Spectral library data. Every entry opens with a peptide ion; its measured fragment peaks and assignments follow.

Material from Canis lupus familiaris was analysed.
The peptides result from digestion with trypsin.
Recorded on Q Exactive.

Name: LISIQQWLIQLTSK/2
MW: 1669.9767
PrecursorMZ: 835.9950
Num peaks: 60
120.080 97
129.102 185 y1-H2O
136.075 84
142.419 70
147.112 91 y1
159.091 142 imm W
172.800 69
173.128 440 IS-CO internal
173.141 73
197.129 78
199.180 999 a2
201.122 263 IS internal
227.175 598 b2
234.143 234 y2
239.114 88
240.097 123
242.149 367 IQ internal
254.702 97
257.123 283 QQ internal
296.195 743 b3-H2O
314.208 578 b3
314.241 106
315.142 116 QW internal
315.207 113
329.180 179 SIQ internal
335.191 373 y3
355.233 127 LIQ internal
370.203 114
385.409 100
387.411 95
399.044 92
401.919 91
411.202 122
417.310 107
426.176 321
428.227 106 QWL internal
443.202 129 QQW internal
448.278 384 y4
539.259 200
541.311 150 QWLI internal
558.325 215 y5-H2O
559.312 236 y5-NH3
576.333 533 y5
577.329 122
613.845 210 y10-H2O++
614.355 182
669.373 140
689.421 469 y6
789.902 132
802.508 493 y7
803.501 172
980.536 137
988.577 510 y8
1099.606 236 y9-NH3
1116.641 258 y9
1117.627 203
1244.689 241 y10
1431.439 143
1444.801 298 y12
1446.829 172
How sure: 0.99

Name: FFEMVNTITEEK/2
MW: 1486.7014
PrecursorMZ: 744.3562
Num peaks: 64
103.054 34
110.071 52
120.081 999 imm F
129.102 63 y1-H2O
130.086 31 y1-NH3
136.075 29
147.113 53 y1
167.081 31
169.133 24
171.076 27
175.119 26
183.113 36
185.092 29
185.164 104
187.144 20 TI-CO internal
198.087 24 NT-H2O internal
213.159 70
214.118 23 VN internal
215.139 29 TI internal
216.098 57 NT internal
231.096 28 TE internal
233.095 27 EM-CO internal
240.135 29
244.165 39
249.123 32 FE-CO internal
254.149 22
258.144 59 y2-H2O
261.090 24 EM internal
267.149 560 a2
276.155 58 y2
277.118 86 FE internal
295.143 215 b2
315.166 23 VNT internal
340.186 20
371.155 36
387.187 39 y3-H2O
396.190 20 a3
405.197 35 y3
408.158 27 FEM internal
413.218 23
417.242 22
424.185 133 b3
442.193 20
454.226 20
506.246 153 y4
530.326 20
539.227 22
557.230 22
619.329 43 y5
677.394 20
683.345 20
720.377 46 y6
779.366 34
817.391 25 y7-NH3
834.419 134 y7
878.432 24
933.489 94 y8
1064.528 70 y9
1066.516 28
1076.468 21
1175.559 20 y10-H2O
1193.566 92 y10
1240.594 27
1305.599 24
How sure: 0.99

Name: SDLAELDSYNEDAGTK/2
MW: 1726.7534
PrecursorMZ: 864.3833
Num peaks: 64
129.102 47 y1-H2O
130.086 41 y1-NH3
136.075 59 imm Y
147.113 69 y1
157.061 79
157.133 86 LA-CO internal
173.091 78 AE-CO internal
175.071 83 a2
185.128 172 LA internal
197.127 41
201.086 261 AE internal
201.123 68 DL-CO internal
203.066 286 b2
215.139 45
229.117 88 DL internal
244.092 77 NE internal
248.160 62 y2
270.145 65
274.101 44
288.155 68 a3
298.138 96 b3-H2O
300.154 70 DLA internal
305.181 225 y3
314.170 213 LAE internal
316.149 999 b3
332.107 61
340.150 43
341.182 76
358.208 51 y4-H2O
359.120 58 NED internal
359.191 62 y4-NH3
369.175 92 b4-H2O
376.218 500 y4
384.211 41
385.131 49
387.186 381 b4
403.144 107
427.182 73
429.195 84 DLAE internal
445.192 45 ELDS internal
455.251 43
471.209 67
488.235 95 a5
491.244 297 y5
498.218 137 b5-H2O
516.228 254 b5
584.288 49
602.273 56 y6-H2O
609.209 53
620.287 209 y6
629.310 50 b6
717.302 49 y7-NH3
734.329 342 y7
897.391 287 y8
966.406 61 y9-H2O
984.424 558 y9
1081.441 118 y10-H2O
1099.450 879 y10
1194.530 65 y11-H2O
1195.517 72 y11-NH3
1212.534 602 y11
1323.563 125 y12-H2O
1341.576 389 y12
1412.616 223 y13
How sure: 0.99

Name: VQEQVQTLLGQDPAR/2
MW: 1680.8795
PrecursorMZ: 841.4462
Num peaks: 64
117.102 89
129.102 49
169.096 62 PA internal
169.133 106
175.119 159 y1
194.080 37
197.128 70
199.180 168 LL-CO internal
200.138 53 a2
211.107 132 b2-NH3
212.102 77
227.174 131 LL internal
228.133 457 b2
240.097 121 QE-H2O internal
241.080 64
258.107 189 QE internal
261.155 79
268.165 91
277.117 43
311.170 40
326.181 87 y3-NH3
339.165 107 b3-H2O
339.203 43
343.164 54
343.207 999 y3
357.175 213 b3
368.155 68 QEQ-H2O internal
369.140 143
374.203 79
375.199 36
386.164 110 QEQ internal
391.160 48
397.207 49
422.201 39
440.212 71
455.224 65
456.233 35
458.236 77 y4
468.208 48 b4-NH3
472.250 539
485.234 210 b4
526.249 46
568.281 49 y5-H2O
586.293 47 y5
601.245 44
643.312 510 y6
670.850 38
726.315 96
756.396 365 y7
797.368 96
869.482 209 y8
910.459 78
970.527 395 y9
1080.581 75 y10-H2O
1081.571 129 y10-NH3
1098.586 486 y10
1114.532 38
1185.579 83
1186.562 50
1197.656 282 y11
1308.691 69 y12-NH3
1325.708 122 y12
1437.744 58
1454.762 234 y13
How sure: 0.99